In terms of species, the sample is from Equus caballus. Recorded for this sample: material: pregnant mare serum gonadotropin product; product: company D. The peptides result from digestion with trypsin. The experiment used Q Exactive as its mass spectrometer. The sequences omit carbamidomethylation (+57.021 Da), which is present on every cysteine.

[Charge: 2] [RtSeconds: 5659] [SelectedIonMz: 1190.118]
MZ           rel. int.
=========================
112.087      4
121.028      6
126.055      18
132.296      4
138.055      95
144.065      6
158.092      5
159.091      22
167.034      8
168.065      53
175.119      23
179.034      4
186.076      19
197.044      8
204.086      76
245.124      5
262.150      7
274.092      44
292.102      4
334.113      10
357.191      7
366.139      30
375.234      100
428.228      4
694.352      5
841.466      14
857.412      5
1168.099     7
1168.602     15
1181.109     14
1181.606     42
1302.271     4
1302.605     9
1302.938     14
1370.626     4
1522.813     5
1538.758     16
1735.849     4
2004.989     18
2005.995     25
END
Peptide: GLWASLGRPTQNLQYGFDLSR (fairly confident, 90%)
Modified residues: none; Chemical formula: C107H163N31O31; Theoretical neutral mass: 2378.2131 Da; Source protein: Leucine rich alpha-2-glycoprotein 1 (LRG1, A0A9L0T558); Protein positions: 373-393; Species: Equus caballus; Measured neutral mass: 2378.221 Da; Residues whose order the peaks leave open: G1-W3, S5-R8, P9-Q14, G16-D18
Peak annotations:
175.119,y1
262.150,y2
375.234,y3
694.352,y6
857.412,y7
1538.758,y13
357.191,b3
428.228,b4
841.466,b8
1522.813,b14
2004.989,b18
158.092,y1-NH3
245.124,y2-NH3
2005.995,y18-NH3
1181.109,parent-H2O 2+
1181.606,parent-NH3 2+
112.087,imm R-NH3
159.091,imm W